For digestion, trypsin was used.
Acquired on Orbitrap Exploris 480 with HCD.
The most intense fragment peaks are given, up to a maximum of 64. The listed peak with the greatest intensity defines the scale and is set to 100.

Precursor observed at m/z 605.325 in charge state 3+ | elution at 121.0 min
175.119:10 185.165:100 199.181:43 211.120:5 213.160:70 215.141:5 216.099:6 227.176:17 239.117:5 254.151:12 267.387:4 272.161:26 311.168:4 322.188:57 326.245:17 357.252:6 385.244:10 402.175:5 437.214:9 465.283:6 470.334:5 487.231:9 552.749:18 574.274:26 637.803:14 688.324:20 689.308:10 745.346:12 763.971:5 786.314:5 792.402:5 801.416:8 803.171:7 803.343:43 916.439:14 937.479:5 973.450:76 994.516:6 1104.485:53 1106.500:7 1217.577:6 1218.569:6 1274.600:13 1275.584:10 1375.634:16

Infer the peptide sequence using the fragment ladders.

At charge 3+, a precursor m/z of 605.325 gives a neutral mass of 1812.953 Da.

In the y series, reading runs from the C-terminus and begins at water plus a proton (19.018):
y1 175.119: +156.101 = R
y2 322.188: +147.069 = F
y3 437.214: +115.026 = D
y4 574.274: +137.060 = H
y5 689.308: +115.034 = D
y6 803.343: +114.035 = N
y7 916.439: +113.096 = L/I
y8 973.450: +57.011 = G
y9 1104.485: +131.035 = M
y10 1217.577: +113.092 = L/I
y11 1274.600: +57.023 = G
y12 1375.634: +101.034 = T
The gap from the last y ion to the whole peptide (MH+) is 438.33, which corresponds to a gap, not read here

b series | from N-terminus | start H+ (1.007):
b2 213.160: +212.153 = a gap (could be L/I + V, in either order)
b3 326.245: +113.085 = L/I

From b 326.245, y 1375.634 and the neutral mass: 113.09 = L/I

Partial sequence: [gap 212.153]LLTGLMGLNDHDFR. L is written for L/I.

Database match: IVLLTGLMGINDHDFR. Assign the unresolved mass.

The gap of 212.153 is IV, calculated 212.152.
The peptide's calculated mass is 1812.956 Da.

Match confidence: 0.99
Annotation: {"175.119": "y1", "185.165": "a2", "199.181": "int(LL-CO)", "213.160": "b2", "215.141": "int(LT)", "227.176": "int(LL)", "254.151": "int(LTG-H2O)", "272.161": "int(LTG)", "322.188": "y2", "326.245": "b3", "385.244": "int(LLTG)", "402.175": "y6++", "437.214": "y3", "487.231": "y8++", "552.749": "y9++", "574.274": "y4", "637.803": "y11++", "688.324": "y12++", "689.308": "y5", "786.314": "y6-NH3", "792.402": "y14-H2O++", "801.416": "y14++", "803.343": "y6", "916.439": "y7", "973.450": "y8", "1104.485": "y9", "1217.577": "y10", "1274.600": "y11", "1375.634": "y12"}